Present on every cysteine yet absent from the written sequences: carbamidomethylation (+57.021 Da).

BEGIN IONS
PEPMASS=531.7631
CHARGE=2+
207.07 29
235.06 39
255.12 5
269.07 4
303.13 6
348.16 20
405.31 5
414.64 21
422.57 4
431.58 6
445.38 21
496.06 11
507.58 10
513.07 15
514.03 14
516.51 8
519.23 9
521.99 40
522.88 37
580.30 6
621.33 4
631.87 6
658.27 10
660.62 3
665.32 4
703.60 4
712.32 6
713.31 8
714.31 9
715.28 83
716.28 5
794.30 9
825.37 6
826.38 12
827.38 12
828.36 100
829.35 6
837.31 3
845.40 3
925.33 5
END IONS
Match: AYLGDTSEAK(+8)
Assignment confidence: 99%
Mods: a heavy SILAC label on K10
Molecular formula: C39[13C]6H71N9[15N]2O18
Mass error: -0.4 ppm
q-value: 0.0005
Source protein: GRB10-interacting GYF protein 2 (GIGYF2, Q6Y7W6)
Annotation:
a2	207.07
b2	235.06
b3	348.16
b4	405.31
y8²⁺	414.64
y9²⁺	496.06
b6	621.33
y6	658.27
y7	715.28
y7 isotope	716.28
y8	828.36
y8 isotope	829.35
b8	837.31

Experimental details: The sample is from Homo sapiens. SILAC-labelled 293T cells transfected with tagged constructs; streptavidin affinity purification; pooled samples on SDS-PAGE, in-gel trypsin digestion; nanoLC C18 reversed phase, Orbitrap Velos Pro, data-dependent Top20 CID. Recorded for this sample: strain: 293T; material: cell lysate; extract: streptavidin affinity purification. For digestion, trypsin was used. Instrument used: LTQ Orbitrap Velos. The fragment scans are low resolution (about ±0.5 m/z).